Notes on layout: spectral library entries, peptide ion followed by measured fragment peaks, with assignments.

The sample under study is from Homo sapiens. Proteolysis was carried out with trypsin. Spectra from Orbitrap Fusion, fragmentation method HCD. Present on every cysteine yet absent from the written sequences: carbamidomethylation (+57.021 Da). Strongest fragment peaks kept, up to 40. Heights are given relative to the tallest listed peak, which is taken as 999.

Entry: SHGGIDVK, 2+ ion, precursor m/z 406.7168
124.3699 ... 92 | 125.2889 ... 85 | 129.1025 ... 999 "y1-H2O" | 130.0857 ... 366 "y1-NH3" | 136.0753 ... 155 | 141.5495 ... 91
147.1129 ... 604 "y1" | 152.0815 ... 93 | 159.0754 ... 189 | 167.0926 ... 158 | 169.1326 ... 98 | 173.4522 ... 325
175.1185 ... 341 | 180.0728 ... 100 | 195.0877 ... 164 | 197.1034 ... 233 "a2" | 197.1273 ... 114 | 208.0721 ... 274
209.1022 ... 145 | 221.1030 ... 143 | 225.0981 ... 769 "b2" | 228.1702 ... 116 "y2-H2O" | 246.1809 ... 560 "y2" | 306.6595 ... 150
308.1738 ... 122 | 343.1602 ... 178 "GGID internal" | 369.2268 ... 133 | 412.2564 ... 147 | 452.2213 ... 119 "b5" | 455.4493 ... 129
480.2216 ... 277 | 492.2589 ... 145 | 493.2669 ... 201 | 556.3192 ... 171 | 567.2536 ... 262 "b6" | 584.1994 ... 227
588.3393 ... 314 "y6" | 655.2344 ... 132 | 712.2599 ... 186 | 716.3568 ... 234
Estimated probability: 0.95